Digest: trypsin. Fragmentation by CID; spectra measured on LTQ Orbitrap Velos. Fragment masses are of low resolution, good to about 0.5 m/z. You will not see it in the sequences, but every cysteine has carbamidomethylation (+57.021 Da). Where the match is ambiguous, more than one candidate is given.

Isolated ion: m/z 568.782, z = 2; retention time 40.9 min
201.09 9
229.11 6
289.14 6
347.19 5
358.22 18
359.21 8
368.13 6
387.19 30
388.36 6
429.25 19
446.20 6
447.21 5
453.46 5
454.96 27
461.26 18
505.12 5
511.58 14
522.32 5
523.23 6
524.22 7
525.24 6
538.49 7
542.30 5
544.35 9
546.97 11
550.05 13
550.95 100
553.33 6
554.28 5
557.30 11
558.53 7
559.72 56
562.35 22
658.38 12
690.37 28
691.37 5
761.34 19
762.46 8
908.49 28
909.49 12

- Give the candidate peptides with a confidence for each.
  EVFAQTGDAAK [very strong]

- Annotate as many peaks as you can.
  201.09 [a2 or y2-17], 229.11 [b2], 289.14 [y3], 358.22 [b3-18], 387.19 [y4-17], 388.36 [y4-17+i], 429.25 [b4-18], 447.21 [b4], 454.96 [y9^2], 461.26 [y5], 544.35 [y6-18], 557.30 [b5-18], 559.72 [precursor-18^2], 562.35 [y6], 658.38 [b6-18], 690.37 [y7], 691.37 [y7+i], 761.34 [y8], 762.46 [y8+i], 908.49 [y9], 909.49 [y9+i]

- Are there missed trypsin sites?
  No missed cleavages.

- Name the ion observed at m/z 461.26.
  The signal at m/z 461.26 corresponds to y5, namely the last 5 residues (GDAAK), charge 1+.

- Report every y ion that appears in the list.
  y3, y5, y6, y7, y8 and y9.

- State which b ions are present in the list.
  b2 and b4.